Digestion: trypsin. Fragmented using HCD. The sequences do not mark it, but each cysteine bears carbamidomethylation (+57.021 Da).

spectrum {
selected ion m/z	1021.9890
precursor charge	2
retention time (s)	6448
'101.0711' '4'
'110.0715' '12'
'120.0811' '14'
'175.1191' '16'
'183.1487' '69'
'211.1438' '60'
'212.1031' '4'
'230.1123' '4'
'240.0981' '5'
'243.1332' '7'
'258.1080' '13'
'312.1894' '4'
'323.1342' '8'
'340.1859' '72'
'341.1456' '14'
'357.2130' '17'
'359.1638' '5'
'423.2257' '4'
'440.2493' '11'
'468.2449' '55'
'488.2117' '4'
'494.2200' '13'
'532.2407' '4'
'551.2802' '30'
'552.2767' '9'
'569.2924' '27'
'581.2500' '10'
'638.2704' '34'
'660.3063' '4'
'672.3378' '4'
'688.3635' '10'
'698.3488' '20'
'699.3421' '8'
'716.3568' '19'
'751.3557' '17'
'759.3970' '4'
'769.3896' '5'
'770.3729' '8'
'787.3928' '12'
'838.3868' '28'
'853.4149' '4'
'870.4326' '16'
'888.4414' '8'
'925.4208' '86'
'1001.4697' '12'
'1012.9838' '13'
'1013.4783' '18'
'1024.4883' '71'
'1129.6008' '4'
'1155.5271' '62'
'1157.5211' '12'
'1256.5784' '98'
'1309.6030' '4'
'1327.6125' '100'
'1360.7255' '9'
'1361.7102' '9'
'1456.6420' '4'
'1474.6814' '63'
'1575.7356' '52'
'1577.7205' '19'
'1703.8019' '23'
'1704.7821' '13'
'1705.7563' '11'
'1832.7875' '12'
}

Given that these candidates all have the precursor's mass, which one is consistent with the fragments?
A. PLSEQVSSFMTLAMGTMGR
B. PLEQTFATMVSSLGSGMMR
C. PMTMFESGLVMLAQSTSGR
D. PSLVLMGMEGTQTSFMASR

PLEQTFATMVSSLGSGMMR, listed as B.

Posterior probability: 99%
Peak annotations: y1 = 175.12; y4 = 494.22; y5 = 581.25; y6 = 638.27; y7 = 751.36; y8 = 838.39; y9 = 925.42; y10 = 1024.49; y11 = 1155.53; y12 = 1256.58; y13 = 1327.61; y14 = 1474.68; y15 = 1575.74; y16 = 1703.80; b2 = 211.14; b3 = 340.19; b4 = 468.24; b5 = 569.29; b6 = 716.36; b7 = 787.39; b8 = 888.44; y13-H2O = 1309.60; b5-H2O = 551.28; b6-H2O = 698.35; b7-H2O = 769.39; b7-NH3 = 770.37; b8-H2O = 870.43; b9-H2O = 1001.47; a2 = 183.15; a3 = 312.19; a4 = 440.25; a6 = 688.36; a7 = 759.40; precursor-H2O²⁺ = 1012.98; precursor-NH3²⁺ = 1013.48; internal QT-H2O = 212.10; internal QT = 230.11; internal EQ-H2O = 240.10; internal LE = 243.13; internal EQ = 258.11; immonium Q = 101.07; immonium F = 120.08